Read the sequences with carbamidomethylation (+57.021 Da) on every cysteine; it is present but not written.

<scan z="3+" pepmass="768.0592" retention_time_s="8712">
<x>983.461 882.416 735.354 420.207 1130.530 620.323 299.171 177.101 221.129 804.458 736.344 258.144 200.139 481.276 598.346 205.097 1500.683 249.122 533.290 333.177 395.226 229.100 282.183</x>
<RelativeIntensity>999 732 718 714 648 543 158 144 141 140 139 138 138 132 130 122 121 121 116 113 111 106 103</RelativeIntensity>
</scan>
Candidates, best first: {"VSLANLLGFEQFTFDSISGEK": 0.90}
Molecular formula: C105H160N24O34; Theoretical neutral mass: 2301.1529 Da; Precursor error: +1.3 ppm; Explained intensity: 84%; Bond coverage: 8 of 20; Organism: Streptococcus mutans; Neutral mass: 2301.156 Da
Peak labels:
333.177,y3
420.207,y4
533.290,y5
620.323,y6
735.354,y7
882.416,y8
983.461,y9
1130.530,y10
258.144,y2-H2O
282.183,b3-H2O
177.101,internal GF-CO
205.097,internal GF
221.129,internal FT-CO
249.122,internal FT
299.171,internal LAN

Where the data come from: The sample is from Streptococcus mutans serotype C. Sample conditions: material: cytoplasmic membrane; medium: Terleckyj defined medium; genotype: srtA deletion. The proteins were cleaved with trypsin. MS used: Q Exactive HF.